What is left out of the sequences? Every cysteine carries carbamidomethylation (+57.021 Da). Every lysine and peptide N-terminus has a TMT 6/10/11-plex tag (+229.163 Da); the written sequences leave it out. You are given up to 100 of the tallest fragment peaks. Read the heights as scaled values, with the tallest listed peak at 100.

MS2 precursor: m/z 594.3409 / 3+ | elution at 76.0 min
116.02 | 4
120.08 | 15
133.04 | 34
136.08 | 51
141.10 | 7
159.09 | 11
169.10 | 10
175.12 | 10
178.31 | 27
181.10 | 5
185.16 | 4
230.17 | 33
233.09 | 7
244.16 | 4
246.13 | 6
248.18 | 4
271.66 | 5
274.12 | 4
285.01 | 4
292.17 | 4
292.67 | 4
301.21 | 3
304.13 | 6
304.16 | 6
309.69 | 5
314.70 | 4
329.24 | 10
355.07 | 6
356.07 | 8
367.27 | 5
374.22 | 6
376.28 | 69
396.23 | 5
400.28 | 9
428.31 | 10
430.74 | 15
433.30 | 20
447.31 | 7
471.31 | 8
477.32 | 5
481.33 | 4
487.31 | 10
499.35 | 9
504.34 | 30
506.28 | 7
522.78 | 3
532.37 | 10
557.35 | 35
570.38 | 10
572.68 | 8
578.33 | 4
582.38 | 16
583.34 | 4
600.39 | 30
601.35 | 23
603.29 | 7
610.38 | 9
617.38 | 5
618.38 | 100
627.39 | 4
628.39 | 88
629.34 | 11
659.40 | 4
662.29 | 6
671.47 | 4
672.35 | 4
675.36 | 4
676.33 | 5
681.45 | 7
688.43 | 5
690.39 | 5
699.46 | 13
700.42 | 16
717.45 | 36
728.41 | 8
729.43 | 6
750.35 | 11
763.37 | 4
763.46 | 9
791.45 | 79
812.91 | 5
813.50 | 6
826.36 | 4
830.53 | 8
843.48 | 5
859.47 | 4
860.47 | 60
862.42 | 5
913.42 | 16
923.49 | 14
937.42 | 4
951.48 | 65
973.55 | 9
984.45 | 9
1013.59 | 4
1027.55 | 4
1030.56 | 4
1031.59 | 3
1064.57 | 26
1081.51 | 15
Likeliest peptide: VVEAYCLVNQK (near certain)
Modified residues: only the fixed ones | Molecular formula: C74[13C]8H135N17[15N]2O22S | Error: +2.8 ppm | Intensity explained: 59%
Ions assigned: [(133.04, "imm(C(cam))"), (136.08, "imm(Y)"), (230.17, "whole tag"), (244.16, "y2-NH3^2+"), (246.13, "internal-CL-CO"), (274.12, "internal-CL"), (309.69, "y3^2+"), (329.24, "b1"), (376.28, "y1"), (428.31, "b2"), (487.31, "y2-NH3"), (504.34, "y2"), (557.35, "b3"), (600.39, "a4"), (601.35, "y3-NH3"), (610.38, "b4-H2O"), (618.38, "y3"), (628.39, "b4"), (700.42, "y4-NH3"), (717.45, "y4"), (763.46, "a5"), (791.45, "b5"), (813.50, "y5-NH3"), (830.53, "y5"), (923.49, "a6"), (951.48, "b6"), (1064.57, "b7")]

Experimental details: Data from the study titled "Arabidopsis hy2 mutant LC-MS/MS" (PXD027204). Material from Arabidopsis thaliana was analysed. Sample conditions: strain: Col-4; material: seedlings; genotype: wild type; medium: half-strength Murashige and Skoog, 1% sucrose, agar; fraction: 5. The digestion used trypsin. The instrument was Orbitrap Fusion Lumos, and the fragmentation method was HCD.